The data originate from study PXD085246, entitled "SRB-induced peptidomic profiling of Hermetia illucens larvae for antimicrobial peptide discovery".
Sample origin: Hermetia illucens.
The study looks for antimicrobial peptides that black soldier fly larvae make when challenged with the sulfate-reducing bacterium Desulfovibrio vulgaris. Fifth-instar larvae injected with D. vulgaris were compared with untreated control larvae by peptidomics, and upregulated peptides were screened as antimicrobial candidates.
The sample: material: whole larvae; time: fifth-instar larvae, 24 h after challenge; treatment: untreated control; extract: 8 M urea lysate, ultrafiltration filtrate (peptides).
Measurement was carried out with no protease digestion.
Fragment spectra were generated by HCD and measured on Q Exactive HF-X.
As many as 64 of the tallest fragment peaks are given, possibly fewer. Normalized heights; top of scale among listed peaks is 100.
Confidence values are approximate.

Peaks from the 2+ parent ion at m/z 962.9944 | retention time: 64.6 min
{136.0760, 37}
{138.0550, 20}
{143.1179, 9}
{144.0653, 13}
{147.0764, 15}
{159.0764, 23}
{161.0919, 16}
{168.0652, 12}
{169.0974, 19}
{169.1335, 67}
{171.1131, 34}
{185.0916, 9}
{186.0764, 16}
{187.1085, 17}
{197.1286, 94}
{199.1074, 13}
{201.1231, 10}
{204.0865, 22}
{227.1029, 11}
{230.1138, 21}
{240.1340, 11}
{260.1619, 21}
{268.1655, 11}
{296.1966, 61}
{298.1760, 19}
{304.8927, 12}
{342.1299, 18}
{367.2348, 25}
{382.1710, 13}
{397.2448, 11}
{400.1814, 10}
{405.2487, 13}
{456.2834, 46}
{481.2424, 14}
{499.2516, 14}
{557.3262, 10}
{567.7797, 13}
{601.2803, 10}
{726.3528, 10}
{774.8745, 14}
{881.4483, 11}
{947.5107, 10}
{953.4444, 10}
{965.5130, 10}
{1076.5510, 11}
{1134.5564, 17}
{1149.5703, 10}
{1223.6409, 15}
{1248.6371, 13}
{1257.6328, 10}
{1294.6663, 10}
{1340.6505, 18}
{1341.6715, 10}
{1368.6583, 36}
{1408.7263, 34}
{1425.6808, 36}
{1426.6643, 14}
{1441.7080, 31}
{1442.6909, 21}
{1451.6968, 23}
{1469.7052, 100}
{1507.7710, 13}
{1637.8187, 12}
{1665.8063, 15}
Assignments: 1469.71 [b14] | 296.20 [PVV internal] | 456.28 [y5] | 136.08 [immonium Y] | 1368.66 [b13] | 1408.73 [y13] | 1441.71 [a14] | 367.23 [PVVA internal] | 159.08 [b2] | 1451.70 [b14-H2O] | 230.11 [b3] | 260.16 [y3] | 298.18 [TPV internal] | 1340.65 [a13] | 1134.56 [b11] | 161.09 [y2] | 1223.64 [y11] | 1665.81 [b16] | 774.87 [b15-H2O++] | 499.25 [b6-H2O] | 567.78 [b11++] | 1507.77 [y14] | 1637.82 [a16] | 397.24 [TPVV internal] | 400.18 [b5-H2O] | 726.35 [b14-H2O++] | 1294.67 [y12] | 557.33 [y6]
ID: SAASTVNAFERYATPVVAA [0.99]
PTMs: none
Molecular formula: C85H133N23O28
Matched intensity: 51%
Species: Hermetia illucens